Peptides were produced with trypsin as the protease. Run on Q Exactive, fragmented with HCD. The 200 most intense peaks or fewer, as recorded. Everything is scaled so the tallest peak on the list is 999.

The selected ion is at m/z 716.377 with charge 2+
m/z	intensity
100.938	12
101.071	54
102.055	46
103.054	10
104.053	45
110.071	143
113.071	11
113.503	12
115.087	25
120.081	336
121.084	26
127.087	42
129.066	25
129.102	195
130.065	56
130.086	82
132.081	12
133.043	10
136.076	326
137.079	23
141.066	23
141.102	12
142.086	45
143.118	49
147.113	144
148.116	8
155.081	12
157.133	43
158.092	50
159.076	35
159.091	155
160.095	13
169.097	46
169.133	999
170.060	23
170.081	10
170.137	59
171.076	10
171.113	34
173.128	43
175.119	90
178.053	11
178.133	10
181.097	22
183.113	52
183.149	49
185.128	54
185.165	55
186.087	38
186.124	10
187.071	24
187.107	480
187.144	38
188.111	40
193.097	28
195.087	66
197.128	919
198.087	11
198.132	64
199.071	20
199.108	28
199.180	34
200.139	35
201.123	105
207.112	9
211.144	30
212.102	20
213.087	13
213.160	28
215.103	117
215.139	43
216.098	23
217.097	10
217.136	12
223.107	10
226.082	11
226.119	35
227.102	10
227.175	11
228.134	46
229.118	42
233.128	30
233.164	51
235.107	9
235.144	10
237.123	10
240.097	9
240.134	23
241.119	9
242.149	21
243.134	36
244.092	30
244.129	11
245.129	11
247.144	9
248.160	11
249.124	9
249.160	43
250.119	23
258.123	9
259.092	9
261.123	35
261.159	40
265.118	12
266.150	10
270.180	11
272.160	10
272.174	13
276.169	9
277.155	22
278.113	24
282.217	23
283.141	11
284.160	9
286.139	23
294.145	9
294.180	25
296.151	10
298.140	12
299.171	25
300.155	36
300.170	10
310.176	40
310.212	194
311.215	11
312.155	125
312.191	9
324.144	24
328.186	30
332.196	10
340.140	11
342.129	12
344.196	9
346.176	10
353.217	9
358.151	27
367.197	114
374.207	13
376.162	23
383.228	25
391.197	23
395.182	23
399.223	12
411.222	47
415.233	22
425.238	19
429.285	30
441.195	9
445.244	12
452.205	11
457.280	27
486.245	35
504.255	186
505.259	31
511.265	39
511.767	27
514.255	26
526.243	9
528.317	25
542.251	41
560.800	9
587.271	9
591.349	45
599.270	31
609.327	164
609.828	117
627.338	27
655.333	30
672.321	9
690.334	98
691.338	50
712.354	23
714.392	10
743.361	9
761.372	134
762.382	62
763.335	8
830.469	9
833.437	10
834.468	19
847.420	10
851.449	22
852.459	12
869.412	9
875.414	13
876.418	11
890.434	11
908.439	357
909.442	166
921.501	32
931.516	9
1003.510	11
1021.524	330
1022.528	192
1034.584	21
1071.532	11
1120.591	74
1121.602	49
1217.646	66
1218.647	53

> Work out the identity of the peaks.
y1 at 147.113; y2 at 310.176; y3 at 367.197; y4 at 504.255; y5 at 690.334; y6 at 761.372; y7 at 908.439; y8 at 1021.524; y8 2+ at 511.265; y9 at 1120.591; y9 2+ at 560.800; y10 at 1217.646; y10 2+ at 609.327; b2 at 215.103; b3 at 312.155; b4 at 411.222; y1-H2O at 129.102; y1-NH3 at 130.086; y4-H2O at 486.245; b3-H2O at 294.145; a2 at 187.107; a3 at 284.160; a4 at 383.228; internal VP-CO at 169.133; internal VI-CO at 185.165; internal HG at 195.087; internal VP at 197.128; internal VI at 213.160; internal IF-CO at 233.164; internal AW at 258.123; internal IF at 261.159; internal WH-CO at 296.151; internal PVI at 310.212; internal WH at 324.144; internal IFA at 332.196; internal HGY at 358.151; internal AWH at 395.182; internal AWHG at 452.205; internal PVIF at 457.280; internal PVIFA at 528.317; internal FAWH at 542.251; internal PVIFAW at 714.392; immonium H at 110.071; immonium F at 120.081; immonium Y at 136.076; immonium W at 159.091; immonium F M+1 at 121.084; immonium Y M+1 at 137.079; y1 M+1 at 148.116; immonium W M+1 at 160.095; internal VP-CO M+1 at 170.137; a2 M+1 at 188.111; internal VP M+1 at 198.132; internal PVI M+1 at 311.215; y4 M+1 at 505.259; y8 2+ M+1 at 511.767; y10 2+ M+1 at 609.828; y5 M+1 at 691.338; y6 M+1 at 762.382; y7 M+1 at 909.442; y8 M+1 at 1022.528; y9 M+1 at 1121.602; y10 M+1 at 1218.647

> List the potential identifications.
{"DVPVIFAWHGYK": "near certain"}

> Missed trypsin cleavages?
None were missed.

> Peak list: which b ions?
b2, b3 and b4.

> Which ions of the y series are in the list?
y1, y2, y3, y4, y5, y6, y7, y8, y9 and y10.

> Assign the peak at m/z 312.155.
The ion observed at m/z 312.155 is b3. It represents the first 3 residues (DVP), charge 1+.